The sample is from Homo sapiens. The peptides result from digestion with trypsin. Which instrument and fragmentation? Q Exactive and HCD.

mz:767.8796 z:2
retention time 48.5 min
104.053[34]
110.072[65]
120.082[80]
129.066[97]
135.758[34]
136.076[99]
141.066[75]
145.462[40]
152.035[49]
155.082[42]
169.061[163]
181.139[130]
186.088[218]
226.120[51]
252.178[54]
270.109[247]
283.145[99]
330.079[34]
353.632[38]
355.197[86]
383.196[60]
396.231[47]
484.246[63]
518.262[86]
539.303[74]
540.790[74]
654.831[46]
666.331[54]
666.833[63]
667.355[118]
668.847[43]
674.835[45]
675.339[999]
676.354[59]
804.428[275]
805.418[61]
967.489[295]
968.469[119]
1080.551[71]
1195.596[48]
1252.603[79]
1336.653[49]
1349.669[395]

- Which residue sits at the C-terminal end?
  Arginine, R.

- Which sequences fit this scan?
  GQPGDIYHQTWAR(+6.02) (confident)

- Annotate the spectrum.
  immonium H 110.07
immonium Y 136.08
int. PG 155.08
b(2)-NH3 169.06
y(1) 181.14
b(2) 186.09
int. QP 226.12
y(2) 252.18
int. PGD 270.11
b(3) 283.15
int. PGDI 383.20
y(7) 2+ 484.25
y(4) 539.30
y(8) 2+ 540.79
y(11)-H2O 2+ 666.33
y(11)-NH3 2+ 666.83
y(5) 667.36
y(11) 2+ 675.34
y(6) 804.43
y(7) 967.49
y(8) 1080.55
y(9) 1195.60
y(10) 1252.60
y(11) 1349.67

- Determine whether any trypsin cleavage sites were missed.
  It has none.

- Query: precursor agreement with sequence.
  The theoretical m/z is 767.8783, which gives an error of +1.7 ppm.

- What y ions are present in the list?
  y1, y2, y4, y5, y6, y7, y8, y9, y10 and y11.

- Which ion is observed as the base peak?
  The ion y(11) 2+ gives the peak at m/z 675.339; it corresponds to the last 11 residues (PGDIYHQTWAR), charge 2+.